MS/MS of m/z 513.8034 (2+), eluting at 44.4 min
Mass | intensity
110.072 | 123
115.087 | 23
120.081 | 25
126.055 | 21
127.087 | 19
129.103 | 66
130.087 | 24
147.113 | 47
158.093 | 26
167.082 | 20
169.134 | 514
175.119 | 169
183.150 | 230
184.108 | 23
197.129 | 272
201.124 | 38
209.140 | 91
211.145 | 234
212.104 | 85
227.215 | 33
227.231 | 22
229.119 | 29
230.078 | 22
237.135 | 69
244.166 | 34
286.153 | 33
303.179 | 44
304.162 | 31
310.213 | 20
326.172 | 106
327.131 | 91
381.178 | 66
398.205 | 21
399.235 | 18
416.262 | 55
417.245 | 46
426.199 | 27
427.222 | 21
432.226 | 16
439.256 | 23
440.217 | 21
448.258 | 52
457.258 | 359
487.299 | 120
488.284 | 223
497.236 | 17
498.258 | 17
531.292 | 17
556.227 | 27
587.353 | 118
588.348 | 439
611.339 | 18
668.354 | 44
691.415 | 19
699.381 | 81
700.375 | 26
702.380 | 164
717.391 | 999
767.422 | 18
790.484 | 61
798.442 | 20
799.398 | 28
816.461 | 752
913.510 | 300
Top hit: LPVETAIQR - almost certain
Intensity explained: 73%
Cleavages seen: 8 of 8
From protein: Plectin isoform X1 (plecb, A0A8M9PDC8)
Protein positions: 4871-4879
Organism: Danio rerio
Measured neutral mass: 1025.592 Da
Order not shown by the fragments: none
Fragment matches: 158.093 -> y1-17, 169.134 -> PV-28 internal, 175.119 -> y1, 183.150 -> a2, 197.129 -> PV internal, 201.124 -> VE-28 internal, 211.145 -> b2, 229.119 -> VE internal, 286.153 -> y2-17, 303.179 -> y2, 310.213 -> b3, 326.172 -> PVE internal, 399.235 -> y3-17, 416.262 -> y3, 427.222 -> PVET internal, 439.256 -> b4, 448.258 -> y8-18^2+, 457.258 -> y8^2+, 487.299 -> y4, 498.258 -> PVETA internal, 588.348 -> y5, 611.339 -> b6, 699.381 -> y6-18, 717.391 -> y6, 798.442 -> y7-18, 816.461 -> y7, 913.510 -> y8

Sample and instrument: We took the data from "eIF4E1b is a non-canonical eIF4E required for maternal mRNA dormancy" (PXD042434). Derived from Danio rerio. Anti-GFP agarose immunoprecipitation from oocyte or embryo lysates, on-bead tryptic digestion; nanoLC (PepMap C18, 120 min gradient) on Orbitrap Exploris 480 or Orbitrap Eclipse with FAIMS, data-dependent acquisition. The digesting enzyme was trypsin. Fragmentation by HCD.